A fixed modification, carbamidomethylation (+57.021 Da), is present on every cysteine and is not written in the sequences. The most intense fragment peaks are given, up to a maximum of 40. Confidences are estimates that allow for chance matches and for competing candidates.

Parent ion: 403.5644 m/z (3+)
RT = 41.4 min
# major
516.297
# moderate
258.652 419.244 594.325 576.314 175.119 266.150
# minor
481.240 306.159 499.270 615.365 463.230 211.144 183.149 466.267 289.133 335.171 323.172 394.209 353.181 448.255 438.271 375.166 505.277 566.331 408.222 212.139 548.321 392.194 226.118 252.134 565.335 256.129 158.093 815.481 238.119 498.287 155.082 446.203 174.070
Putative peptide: AGPPASIVPLMR
Confidence: very strong
PTMs: none
Mass error: -2.8 ppm
Share of listed intensity explained: 89%
Bonds covered: 9 of 11
Source protein: Serine/threonine-protein kinase PAK 4 (PAK4, O96013)
Location: 575-586
Organism: Homo sapiens
Neutral mass: 1207.671 Da
Residues whose order the peaks leave open: A1-P3
Peak annotations: 155.082 = int GP, 158.093 = y1-NH3, 175.119 = y1, 183.149 = int PL-CO, 211.144 = int PL, 226.118 = b3, 238.119 = int PAS-H2O, 252.134 = int GPP, 256.129 = int PAS, 258.652 = y4++, 266.150 = int PPA, 289.133 = y2-NH3, 306.159 = y2, 323.172 = b4, 353.181 = int PPAS, 394.209 = b5, 419.244 = y3, 463.230 = b6-H2O, 466.267 = int PPASI, 481.240 = b6, 498.287 = y4-H2O, 499.270 = y4-NH3, 516.297 = y4, 565.335 = int PPASIV, 566.331 = a7, 576.314 = b7-H2O, 594.325 = b7, 615.365 = y5, 815.481 = y7

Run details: Organism(s): Homo sapiens. Protease for the digest: trypsin. Peptide fragmentation: HCD.